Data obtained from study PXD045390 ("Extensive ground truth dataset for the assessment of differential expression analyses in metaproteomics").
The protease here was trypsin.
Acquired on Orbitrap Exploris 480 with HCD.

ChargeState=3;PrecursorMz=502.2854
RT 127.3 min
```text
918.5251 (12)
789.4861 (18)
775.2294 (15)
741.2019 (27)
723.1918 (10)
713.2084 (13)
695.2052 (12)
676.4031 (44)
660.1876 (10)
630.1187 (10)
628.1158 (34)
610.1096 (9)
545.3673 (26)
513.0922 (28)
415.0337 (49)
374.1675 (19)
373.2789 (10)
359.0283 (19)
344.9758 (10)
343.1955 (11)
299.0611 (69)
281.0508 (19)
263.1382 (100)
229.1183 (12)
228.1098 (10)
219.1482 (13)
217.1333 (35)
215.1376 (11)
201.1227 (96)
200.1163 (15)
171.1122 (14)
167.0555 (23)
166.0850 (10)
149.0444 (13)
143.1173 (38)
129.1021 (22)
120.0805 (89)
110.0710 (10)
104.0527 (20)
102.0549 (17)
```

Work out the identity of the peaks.
102.0549: E immonium
104.0527: M immonium
120.0805: F immonium
129.1021: y1-H2O
143.1173: a2
171.1122: b2
343.1955: b4
373.2789: y3
374.1675: internal PFE
545.3673: y5
676.4031: y6
789.4861: y7
918.5251: y8

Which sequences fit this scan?
AVATPFEIMTAILK
Confidence: 0.99

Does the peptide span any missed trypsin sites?
No missed cleavages.

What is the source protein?
Arginine inducible NAD-dependent glutamate dehydrogenase (gdhB, Q1MA37, Rhizobium johnstonii), residues 1062 to 1075 (not unique: other genes encoding it, 5).

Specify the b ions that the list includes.
b2 and b4.

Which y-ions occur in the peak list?
y3, y5, y6, y7 and y8.